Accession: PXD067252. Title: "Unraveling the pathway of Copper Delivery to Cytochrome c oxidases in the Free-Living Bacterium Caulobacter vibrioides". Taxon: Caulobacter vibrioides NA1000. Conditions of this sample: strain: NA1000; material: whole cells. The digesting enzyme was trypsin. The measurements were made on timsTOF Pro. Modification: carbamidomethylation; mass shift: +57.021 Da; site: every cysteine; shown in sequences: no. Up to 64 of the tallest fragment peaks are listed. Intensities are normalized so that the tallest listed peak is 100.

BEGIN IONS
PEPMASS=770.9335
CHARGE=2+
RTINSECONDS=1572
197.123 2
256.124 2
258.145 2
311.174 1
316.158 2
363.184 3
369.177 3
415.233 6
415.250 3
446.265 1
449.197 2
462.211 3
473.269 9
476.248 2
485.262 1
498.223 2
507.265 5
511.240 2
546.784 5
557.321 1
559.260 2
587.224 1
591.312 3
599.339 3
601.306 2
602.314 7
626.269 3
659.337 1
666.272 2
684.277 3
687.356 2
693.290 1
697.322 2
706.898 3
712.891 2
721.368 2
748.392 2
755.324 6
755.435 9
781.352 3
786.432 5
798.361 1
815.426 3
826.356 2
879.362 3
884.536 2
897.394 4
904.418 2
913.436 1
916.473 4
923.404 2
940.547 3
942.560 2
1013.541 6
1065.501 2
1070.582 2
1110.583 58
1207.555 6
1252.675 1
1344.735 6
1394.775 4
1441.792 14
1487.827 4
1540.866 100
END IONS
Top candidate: VPFAWGKPGKPASAK
Probability correct: 99%
Precursor mass error: -2.4 ppm
Share of listed intensity explained: 46%
Backbone bonds with an ion: 8 of 14
Source protein: Periplasmic protein (CCNA_03156, A0A0H3CCI1)
Taxon: Caulobacter vibrioides
Measured neutral mass: 1539.852 Da
Order taken from the database: G6-K7, P8-K10, P11-A14
Peak annotations:
y5 473.269
y8 755.435
y10 940.547
y12²⁺ 599.339
y13 1344.735
y14 1441.792
b4 415.233
b5 601.306
b7 786.432
b14 1394.775
y14-NH3²⁺ 712.891
parent 1540.866